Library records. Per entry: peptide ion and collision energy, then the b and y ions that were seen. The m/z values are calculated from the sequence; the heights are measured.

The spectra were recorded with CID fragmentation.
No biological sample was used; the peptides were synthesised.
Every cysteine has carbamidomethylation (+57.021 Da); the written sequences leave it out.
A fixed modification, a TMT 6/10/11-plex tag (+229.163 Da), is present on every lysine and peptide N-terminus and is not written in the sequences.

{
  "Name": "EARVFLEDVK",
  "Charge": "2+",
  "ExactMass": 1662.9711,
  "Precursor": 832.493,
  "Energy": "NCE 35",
  "mz_values": [359.213, 376.276, 430.250, 473.290, 475.344, 537.811, 586.351, 590.371, 595.324, 617.871, 644.859, 653.390, 685.419, 719.414, 945.572, 979.566, 1074.615, 1078.635, 1189.641, 1288.710, 1305.773],
  "intensity_values": [0.030, 0.150, 0.020, 0.010, 0.880, 0.010, 0.070, 0.170, 0.180, 0.020, 0.030, 1.000, 0.030, 0.040, 0.040, 0.050, 0.140, 0.080, 0.950, 0.100, 0.030],
  "assignment": ["b_1", "y_1", "b_2", "b_6²⁺", "y_2", "b_7²⁺", "b_3", "y_3", "b_8²⁺", "y_8²⁺", "b_9²⁺", "y_9²⁺", "b_4", "y_4", "b_6", "y_6", "b_7", "y_7", "b_8", "b_9", "y_9"]
}

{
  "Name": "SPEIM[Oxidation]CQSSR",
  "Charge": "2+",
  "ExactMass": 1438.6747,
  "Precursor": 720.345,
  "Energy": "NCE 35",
  "mz_values": [317.202, 543.298, 656.382, 1123.487],
  "intensity_values": [1.000, 0.500, 1.000, 1.000],
  "assignment": ["b_1", "b_3", "b_4", "y_9"]
}

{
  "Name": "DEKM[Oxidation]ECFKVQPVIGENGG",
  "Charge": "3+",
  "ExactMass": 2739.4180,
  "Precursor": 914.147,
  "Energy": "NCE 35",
  "mz_values": [345.197, 416.252, 433.168, 474.240, 546.252, 554.291, 634.307, 707.841, 742.373, 870.432, 881.953, 886.470, 936.004, 969.500, 1000.033, 1048.560, 1098.094, 1134.100, 1154.636, 1183.147, 1198.621, 1247.668],
  "intensity_values": [0.067, 0.050, 0.033, 0.017, 0.083, 0.033, 0.017, 0.017, 0.267, 0.500, 0.200, 0.483, 0.150, 0.100, 1.000, 0.033, 0.250, 0.033, 0.350, 0.083, 0.067, 0.067],
  "assignment": ["b_1", "b_3²⁺", "y_5", "b_2", "y_6", "b_5²⁺", "b_6²⁺", "b_7²⁺", "y_8", "y_9", "y_14²⁺", "b_8²⁺", "b_9²⁺", "y_10", "b_10²⁺", "b_11²⁺", "b_12²⁺", "y_16²⁺", "b_13²⁺", "b_14²⁺", "y_17²⁺", "b_15²⁺"]
}

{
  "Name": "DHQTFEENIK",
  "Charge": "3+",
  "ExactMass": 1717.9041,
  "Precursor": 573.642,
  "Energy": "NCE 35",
  "mz_values": [245.184, 305.661, 345.197, 356.185, 366.726, 376.276, 429.719, 431.248, 482.256, 489.360, 494.240, 504.782, 555.306, 558.762, 603.403, 610.315, 615.783, 619.335, 672.325, 687.864, 711.362, 732.445, 858.431, 861.488, 987.473, 1008.556, 1116.516],
  "intensity_values": [0.010, 0.090, 0.030, 0.210, 0.030, 0.850, 0.110, 0.030, 0.140, 0.270, 0.570, 0.060, 0.170, 0.710, 0.360, 0.130, 1.000, 0.020, 0.760, 0.030, 0.120, 0.200, 0.050, 0.100, 0.040, 0.030, 0.020],
  "assignment": ["y_2²⁺", "b_3²⁺", "b_1", "b_4²⁺", "y_4²⁺", "y_1", "b_5²⁺", "y_5²⁺", "b_2", "y_2", "b_6²⁺", "y_6²⁺", "y_7²⁺", "b_7²⁺", "y_3", "b_3", "b_8²⁺", "y_8²⁺", "b_9²⁺", "y_9²⁺", "b_4", "y_4", "b_5", "y_5", "b_6", "y_6", "b_7"]
}

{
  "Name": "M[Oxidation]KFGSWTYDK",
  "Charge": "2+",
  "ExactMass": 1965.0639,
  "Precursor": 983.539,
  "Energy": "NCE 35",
  "mz_values": [376.276, 377.206, 491.303, 654.366, 656.860, 734.464, 738.391, 755.414, 795.440, 881.532, 941.493, 1028.525, 1085.547, 1211.665, 1232.615, 1312.712, 1475.776, 1589.873, 1590.803],
  "intensity_values": [0.770, 0.100, 0.100, 0.120, 0.010, 0.070, 0.030, 0.100, 0.420, 0.070, 0.110, 0.050, 0.110, 0.040, 0.080, 0.050, 0.040, 0.170, 1.000],
  "assignment": ["y_1", "b_1", "y_2", "y_3", "b_7²⁺", "b_2", "b_8²⁺", "y_4", "y_9²⁺", "b_3", "y_5", "y_6", "y_7", "b_6", "y_8", "b_7", "b_8", "y_9", "b_9"]
}

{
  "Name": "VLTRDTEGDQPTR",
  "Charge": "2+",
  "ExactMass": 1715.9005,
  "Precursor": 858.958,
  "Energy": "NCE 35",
  "mz_values": [329.239, 373.219, 442.323, 501.278, 543.370, 608.822, 638.300, 672.852, 673.326, 694.842, 699.471, 771.902, 802.369, 814.498, 903.417, 1018.444, 1044.589, 1101.610, 1216.637, 1344.696, 1542.796],
  "intensity_values": [0.020, 0.020, 0.020, 0.550, 0.010, 0.050, 0.010, 0.010, 0.170, 0.030, 0.050, 0.050, 0.020, 0.220, 0.160, 0.050, 0.140, 0.020, 1.000, 0.040, 0.030],
  "assignment": ["b_1", "y_3", "b_2", "y_4", "b_3", "b_9²⁺", "y_11²⁺", "b_10²⁺", "y_6", "y_12²⁺", "b_4", "b_12²⁺", "y_7", "b_5", "y_8", "y_9", "b_7", "b_8", "b_9", "b_10", "b_12"]
}

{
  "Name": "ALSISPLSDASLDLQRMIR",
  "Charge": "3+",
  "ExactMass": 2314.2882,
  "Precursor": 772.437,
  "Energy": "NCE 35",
  "mz_values": [288.203, 301.207, 352.205, 408.747, 414.291, 419.243, 466.261, 501.323, 522.803, 566.319, 575.345, 601.837, 614.407, 659.351, 701.440, 702.867, 703.403, 759.409, 798.492, 807.935, 816.487, 851.451, 907.993, 911.576, 931.514, 949.033, 951.509, 998.608, 1008.051, 1014.553, 1044.598, 1071.095, 1113.635, 1131.630, 1184.672, 1202.667, 1271.704, 1384.788, 1499.815],
  "intensity_values": [0.046, 0.149, 0.023, 0.644, 0.126, 0.069, 0.057, 0.195, 0.023, 0.069, 0.057, 1.000, 0.218, 0.138, 0.552, 0.161, 0.069, 0.069, 0.115, 0.092, 0.126, 0.161, 0.138, 0.172, 0.057, 0.092, 0.379, 0.057, 0.460, 0.241, 0.046, 0.425, 0.414, 0.023, 0.023, 0.069, 0.057, 0.092, 0.218],
  "assignment": ["y_2", "b_1", "y_5²⁺", "y_6²⁺", "b_2", "y_3", "y_7²⁺", "b_3", "y_8²⁺", "y_9²⁺", "y_4", "y_10²⁺", "b_4", "y_11²⁺", "b_5", "y_12²⁺", "y_5", "y_13²⁺", "b_6", "y_14²⁺", "y_6", "y_15²⁺", "y_16²⁺", "b_7", "y_7", "b_16²⁺", "y_17²⁺", "b_8", "y_18²⁺", "b_17²⁺", "y_8", "b_18²⁺", "b_9", "y_9", "b_10", "y_10", "b_11", "b_12", "b_13"]
}

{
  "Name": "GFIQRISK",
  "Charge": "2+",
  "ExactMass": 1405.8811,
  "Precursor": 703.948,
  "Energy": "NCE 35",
  "mz_values": [287.192, 376.276, 416.256, 430.779, 434.260, 463.308, 472.798, 487.321, 516.314, 547.344, 560.856, 576.392, 675.403, 732.493, 831.504, 860.552, 944.588, 973.636, 1031.620, 1120.704],
  "intensity_values": [0.326, 0.907, 0.302, 0.070, 0.791, 1.000, 0.116, 0.163, 0.256, 0.744, 0.233, 0.977, 1.000, 0.395, 0.604, 0.419, 0.233, 0.465, 0.512, 0.279],
  "assignment": ["b_1", "y_1", "b_5²⁺", "y_5²⁺", "b_2", "y_2", "b_6²⁺", "y_6²⁺", "b_7²⁺", "b_3", "y_7²⁺", "y_3", "b_4", "y_4", "b_5", "y_5", "b_6", "y_6", "b_7", "y_7"]
}